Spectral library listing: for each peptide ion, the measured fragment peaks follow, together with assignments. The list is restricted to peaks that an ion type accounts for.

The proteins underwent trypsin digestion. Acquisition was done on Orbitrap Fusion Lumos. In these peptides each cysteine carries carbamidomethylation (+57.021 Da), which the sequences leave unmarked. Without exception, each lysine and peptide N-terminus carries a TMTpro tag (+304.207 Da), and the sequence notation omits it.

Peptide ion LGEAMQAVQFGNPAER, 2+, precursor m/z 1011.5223
175.119 39 y1
305.214 28 cleaved tag
390.303 50 a1
418.298 100 b1
455.223 35 y4-NH3
472.251 49 y4
475.318 23 b2
569.267 15 y5-NH3
576.367 12 a3
586.296 9 y5
604.362 54 b3
643.317 28 y6
675.399 59 b4
790.381 25 y7
806.441 26 b5
901.414 8 y8-NH3
918.439 36 y8
934.499 33 b6
1003.020 34 p-NH3²⁺
1005.532 41 b7
1088.550 25 y10
1104.601 30 b8
1216.606 23 y11
1217.603 27 y11 M+1
1232.658 15 b9
1233.658 19 b9 M+1
1347.645 17 y12
1418.684 35 y13
1547.731 9 y14
1604.739 34 y15
Posterior probability: 0.99

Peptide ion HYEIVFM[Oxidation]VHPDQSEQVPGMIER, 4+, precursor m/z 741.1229
136.076 4 imm Y
155.081 3 int. PG
175.119 5 y1
217.081 2 int. SE
286.121 6 int. PGM
303.171 2 b2²⁺
305.214 2 cleaved tag
341.145 5 int. PDQ
351.683 19 y6²⁺
367.693 28 b3²⁺
417.244 3 y3
424.234 13 b4²⁺
428.176 2 int. PDQS
442.273 13 b1
473.769 3 b5²⁺
548.284 4 y4
557.220 4 int. PDQSE
605.304 15 y5
661.356 4 b8-H2O²⁺
702.359 100 y6
734.380 7 b3
801.427 10 y7
847.459 4 b4
929.486 6 y8
946.533 6 b5
1040.512 2 y9-H2O
1093.603 2 b6
1145.561 2 y10
1412.759 4 b9-CH4SO
1485.703 2 y13
Posterior probability: 0.90

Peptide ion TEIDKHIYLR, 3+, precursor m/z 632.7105
175.118 57 y1
288.203 14 y2
305.214 24 cleaved tag
406.261 18 b1
451.265 37 y3
535.305 21 b2
564.351 26 y4
567.358 100 y6²⁺
598.362 93 b5²⁺
666.890 49 b6²⁺
681.413 25 y8²⁺
701.406 38 y5
723.435 24 b7²⁺
745.933 19 y9²⁺
763.414 79 b4
1133.717 16 y6
1248.724 11 y7
1490.859 13 y9
Posterior probability: 0.99

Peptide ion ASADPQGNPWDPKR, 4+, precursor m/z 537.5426
226.118 18 int. PQ
283.140 5 int. PQG
305.214 8 cleaved tag
352.740 74 y3²⁺
376.252 22 b1
399.165 7 int. PWD
410.253 4 y4²⁺
445.272 12 b2-H2O
463.283 27 b2
500.274 9 y10³⁺
534.320 28 b3
551.819 49 y6²⁺
608.840 8 y7²⁺
637.351 63 y8²⁺
649.347 100 b4
692.373 4 y9-H2O²⁺
692.868 21 y9-NH3²⁺
701.381 22 y9²⁺
704.474 12 y3
749.905 12 y10²⁺
750.409 12 y10²⁺ M+1
931.472 3 b7
1102.635 6 y6
Posterior probability: 0.99